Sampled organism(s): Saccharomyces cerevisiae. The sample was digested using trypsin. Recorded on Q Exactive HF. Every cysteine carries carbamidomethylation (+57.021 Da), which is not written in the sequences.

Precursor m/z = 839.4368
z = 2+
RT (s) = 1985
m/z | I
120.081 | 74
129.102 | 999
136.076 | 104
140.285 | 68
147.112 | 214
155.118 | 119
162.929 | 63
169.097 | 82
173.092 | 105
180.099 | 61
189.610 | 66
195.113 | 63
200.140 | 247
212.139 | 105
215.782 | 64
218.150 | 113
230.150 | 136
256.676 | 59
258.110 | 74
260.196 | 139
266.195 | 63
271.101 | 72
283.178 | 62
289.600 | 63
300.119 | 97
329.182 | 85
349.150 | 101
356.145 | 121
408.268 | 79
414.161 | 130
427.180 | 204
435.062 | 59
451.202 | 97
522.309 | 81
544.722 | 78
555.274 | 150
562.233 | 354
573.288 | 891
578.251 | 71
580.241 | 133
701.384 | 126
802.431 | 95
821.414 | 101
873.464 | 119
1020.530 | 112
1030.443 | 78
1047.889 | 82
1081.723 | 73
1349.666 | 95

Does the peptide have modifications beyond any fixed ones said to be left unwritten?
No modifications to list.

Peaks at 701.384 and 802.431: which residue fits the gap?
Difference 101.047, in line with threonine (T) (residue mass 101.048).

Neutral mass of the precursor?
The calculation (m/z − 1.00728) × 2 returns 1676.859 Da.

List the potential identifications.
KTVAEEFATKPEEAK
Certainty: 0.99

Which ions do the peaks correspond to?
147.112 (y_1 +K); 218.150 (y_2 +A); 573.288 (y_5 +PEE); 701.384 (y_6 +K); 802.431 (y_7 +T); 873.464 (y_8 +A); 1020.530 (y_9 +F); 1349.666 (y_12 +AEE); 230.150 (b_2 +KT); 129.102 (y_1-H2O); 200.140 (y_2-H2O); 329.182 (y_3-H2O); 555.274 (y_5-H2O); 212.139 (b_2-H2O); 356.145 (internal PEE); 427.180 (internal PEEA); 120.081 (Imm-F)

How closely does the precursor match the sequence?
m/z (calc) = 839.4383; error = -1.8 ppm.